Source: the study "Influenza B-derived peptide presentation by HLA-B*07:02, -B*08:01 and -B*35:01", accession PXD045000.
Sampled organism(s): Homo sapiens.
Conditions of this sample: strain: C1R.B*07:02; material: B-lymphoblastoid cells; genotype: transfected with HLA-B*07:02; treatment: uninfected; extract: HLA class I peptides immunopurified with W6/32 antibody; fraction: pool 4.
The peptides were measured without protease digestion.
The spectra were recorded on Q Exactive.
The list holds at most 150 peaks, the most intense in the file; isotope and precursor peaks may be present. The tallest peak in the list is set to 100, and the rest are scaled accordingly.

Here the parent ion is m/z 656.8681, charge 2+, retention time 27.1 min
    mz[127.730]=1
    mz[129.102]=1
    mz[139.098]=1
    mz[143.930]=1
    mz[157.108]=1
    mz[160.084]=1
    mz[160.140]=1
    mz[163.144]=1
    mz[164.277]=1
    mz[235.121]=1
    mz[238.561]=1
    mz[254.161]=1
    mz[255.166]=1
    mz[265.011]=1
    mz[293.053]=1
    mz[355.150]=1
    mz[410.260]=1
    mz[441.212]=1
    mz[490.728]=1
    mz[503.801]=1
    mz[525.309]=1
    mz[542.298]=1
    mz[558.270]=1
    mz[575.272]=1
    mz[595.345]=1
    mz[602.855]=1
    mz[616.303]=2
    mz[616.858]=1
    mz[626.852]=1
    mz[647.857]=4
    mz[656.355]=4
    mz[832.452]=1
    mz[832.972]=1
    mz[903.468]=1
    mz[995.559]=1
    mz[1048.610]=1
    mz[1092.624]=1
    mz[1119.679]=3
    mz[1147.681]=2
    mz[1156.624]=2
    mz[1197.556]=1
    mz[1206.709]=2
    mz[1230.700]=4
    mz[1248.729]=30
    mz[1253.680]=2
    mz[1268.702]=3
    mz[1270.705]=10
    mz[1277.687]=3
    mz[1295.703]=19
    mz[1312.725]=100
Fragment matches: 903.47: y9 | 1156.62: y11 +PR | 254.16: b2 +RP | 410.26: b3 +R | 1048.61: b10 | 1147.68: b11 +V | 1092.62: y11-CH4SO | 1119.68: a11 | 647.86: prec-H2O++ | 1312.73: prec | 255.17: b2 iso1
Peptide call: RPRPGTGLGRVM(+15.99)
Est. probability: 60%